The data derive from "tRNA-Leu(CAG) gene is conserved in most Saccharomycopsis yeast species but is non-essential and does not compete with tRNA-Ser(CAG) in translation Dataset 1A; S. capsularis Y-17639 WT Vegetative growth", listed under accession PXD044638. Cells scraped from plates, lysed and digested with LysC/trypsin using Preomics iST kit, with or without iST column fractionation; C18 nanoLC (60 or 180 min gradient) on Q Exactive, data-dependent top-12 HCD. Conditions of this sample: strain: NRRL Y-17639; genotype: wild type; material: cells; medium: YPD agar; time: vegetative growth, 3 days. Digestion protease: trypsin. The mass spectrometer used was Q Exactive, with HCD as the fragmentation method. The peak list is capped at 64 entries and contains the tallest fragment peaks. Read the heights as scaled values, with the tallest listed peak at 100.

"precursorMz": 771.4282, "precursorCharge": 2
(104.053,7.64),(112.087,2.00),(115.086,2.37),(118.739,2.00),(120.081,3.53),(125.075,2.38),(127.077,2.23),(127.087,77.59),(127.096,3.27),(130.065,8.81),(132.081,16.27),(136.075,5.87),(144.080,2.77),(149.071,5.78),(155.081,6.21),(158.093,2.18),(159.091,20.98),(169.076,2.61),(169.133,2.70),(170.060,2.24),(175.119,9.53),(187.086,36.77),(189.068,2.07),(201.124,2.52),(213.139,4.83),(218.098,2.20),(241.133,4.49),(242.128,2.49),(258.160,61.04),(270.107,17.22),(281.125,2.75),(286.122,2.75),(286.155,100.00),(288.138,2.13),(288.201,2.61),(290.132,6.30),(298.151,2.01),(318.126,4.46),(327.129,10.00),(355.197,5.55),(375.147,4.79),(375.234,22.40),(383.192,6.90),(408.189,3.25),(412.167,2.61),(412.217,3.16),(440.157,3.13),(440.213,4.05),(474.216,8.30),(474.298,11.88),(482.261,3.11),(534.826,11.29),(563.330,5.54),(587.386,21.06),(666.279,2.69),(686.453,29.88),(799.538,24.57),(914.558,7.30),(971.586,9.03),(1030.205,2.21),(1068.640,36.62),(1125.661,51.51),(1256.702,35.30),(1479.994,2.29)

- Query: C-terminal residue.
  The residue is arginine (R).

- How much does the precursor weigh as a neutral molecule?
  The neutral mass is 1540.842 Da, from (m/z − 1.00728) × 2.

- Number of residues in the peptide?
  Number of residues: 14.

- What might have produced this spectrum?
  VWMGPGDIVLVSLR
ID confidence: near certain

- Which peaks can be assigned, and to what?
  104.05 is immonium M, 112.09 is immonium R-NH3, 127.09 is int(GP-CO), 155.08 is int(GP), 158.09 is y1-NH3, 159.09 is immonium W, 175.12 is y1, 189.07 is int(MG), 201.12 is int(SL), 258.16 is a2, 270.11 is int(PGD), 286.12 is int(MGP), 286.16 is b2, 288.20 is y2, 290.13 is int(WM-CO), 318.13 is int(WM), 327.13 is int(GPGD), 375.15 is int(WMG), 375.23 is y3, 383.19 is int(PGDI), 474.22 is b4, 474.30 is y4, 482.26 is int(PGDIV), 534.83 is y10 2+, 563.33 is y11 2+, 587.39 is y5, 686.45 is y6, 799.54 is y7, 914.56 is y8, 971.59 is y9, 1068.64 is y10, 1125.66 is y11, 1256.70 is y12

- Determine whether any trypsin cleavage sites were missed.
  No.

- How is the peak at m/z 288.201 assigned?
  m/z 288.201 is identified as y2, representing the last 2 residues (LR), charge 1+.

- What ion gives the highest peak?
  Assignment for m/z 286.155: b2, i.e. the first 2 residues (VW), charge 1+.